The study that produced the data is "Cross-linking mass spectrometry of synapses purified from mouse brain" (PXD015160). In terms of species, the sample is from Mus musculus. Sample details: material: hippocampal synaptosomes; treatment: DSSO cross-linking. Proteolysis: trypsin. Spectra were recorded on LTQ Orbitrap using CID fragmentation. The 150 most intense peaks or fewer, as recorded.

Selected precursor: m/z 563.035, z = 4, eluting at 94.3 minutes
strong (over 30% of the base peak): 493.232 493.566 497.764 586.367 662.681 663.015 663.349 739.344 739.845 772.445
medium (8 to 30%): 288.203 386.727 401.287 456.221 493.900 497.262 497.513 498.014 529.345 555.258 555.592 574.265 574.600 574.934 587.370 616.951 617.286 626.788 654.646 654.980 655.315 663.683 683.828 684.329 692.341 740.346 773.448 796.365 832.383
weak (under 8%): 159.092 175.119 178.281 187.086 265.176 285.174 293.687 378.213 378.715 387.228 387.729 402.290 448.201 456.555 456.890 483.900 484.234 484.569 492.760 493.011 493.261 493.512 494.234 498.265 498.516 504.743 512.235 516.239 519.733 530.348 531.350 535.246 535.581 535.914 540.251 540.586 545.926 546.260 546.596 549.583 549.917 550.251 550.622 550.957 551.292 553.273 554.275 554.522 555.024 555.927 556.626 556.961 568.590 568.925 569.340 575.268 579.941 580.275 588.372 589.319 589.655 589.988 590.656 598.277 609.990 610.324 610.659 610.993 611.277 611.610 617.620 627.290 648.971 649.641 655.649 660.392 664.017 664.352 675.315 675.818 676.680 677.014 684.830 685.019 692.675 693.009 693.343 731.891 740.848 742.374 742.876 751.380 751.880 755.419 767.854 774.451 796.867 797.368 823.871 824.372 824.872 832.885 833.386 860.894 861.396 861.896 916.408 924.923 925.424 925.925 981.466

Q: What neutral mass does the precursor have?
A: Mass (neutral) 2248.111 Da, computed as (m/z − 1.00728) × 4.

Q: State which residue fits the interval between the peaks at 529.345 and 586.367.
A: Peak-to-peak difference 57.022; matches glycine (G), residue mass 57.021.

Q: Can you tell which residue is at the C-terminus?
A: The residue is arginine (R).

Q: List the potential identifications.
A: SGNEVHYHVTAGPQWGQLLR (99%)

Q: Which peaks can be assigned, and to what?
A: 739.344 -> b14^2+ | 493.232 -> b14^3+ | 739.845 -> b14^2+ 13C | 772.445 -> y6 | 586.367 -> y5 | 493.566 -> b14^3+ 13C | 740.346 -> b14^2+ 13C2 | 529.345 -> y4 | 555.258 -> b15^3+ | 574.265 -> b16^3+ | 386.727 -> y6^2+ | 654.646 -> b18^3+ | 493.900 -> b14^3+ 13C2 | 574.600 -> b16^3+ 13C | 401.287 -> y3 | 832.383 -> b15^2+ | 773.448 -> y6 13C | 654.980 -> b18^3+ 13C | 655.315 -> b18^3+ 13C2 | 616.951 -> b17^3+ | 574.934 -> b16^3+ 13C2 | 555.592 -> b15^3+ 13C | 626.788 -> b12^2+ | 587.370 -> y5 13C | 617.286 -> b17^3+ 13C | 692.341 -> b19^3+ | 288.203 -> y2 | 832.885 -> b15^2+ 13C | 387.228 -> y6^2+ 13C | 833.386 -> b15^2+ 13C2 | 617.620 -> b17^3+ 13C2 | 378.213 -> y6-17^2+ | 692.675 -> b19^3+ 13C | 293.687 -> y5^2+ | 693.009 -> b19^3+ 13C2 | 530.348 -> y4 13C | 555.927 -> b15^3+ 13C2 | 774.451 -> y6 13C2 | 627.290 -> b12^2+ 13C | 924.923 -> b17^2+ | 740.848 -> b14^2+ 13C3 | 531.350 -> y4 13C2 | 655.649 -> b18^3+ 13C3 | 925.424 -> b17^2+ 13C | 494.234 -> b14^3+ 13C3 | 675.315 -> b13^2+ | 823.871 -> b15-17^2+ | 860.894 -> b16^2+ | 925.925 -> b17^2+ 13C2 | 569.340 -> y5-17 | 861.396 -> b16^2+ 13C | 402.290 -> y3 13C | 731.891 -> y13^2+ | 387.729 -> y6^2+ 13C2 | 575.268 -> b16^3+ 13C3 | 824.372 -> b15-17^2+ 13C | 675.818 -> b13^2+ 13C | 693.343 -> b19^3+ 13C3 | 755.419 -> y6-17 | 378.715 -> y6-17^2+ 13C | 861.896 -> b16^2+ 13C2 | 981.466 -> b18^2+ | 512.235 -> b9^2+ | 175.119 -> y1 | 285.174 -> y5-17^2+ | 159.092 -> imm W | 588.372 -> y5 13C2 | 598.277 -> b11^2+ | 265.176 -> y4^2+ | 916.408 -> b17-17^2+ | 824.872 -> b15-17^2+ 13C2

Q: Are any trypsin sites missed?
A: Zero.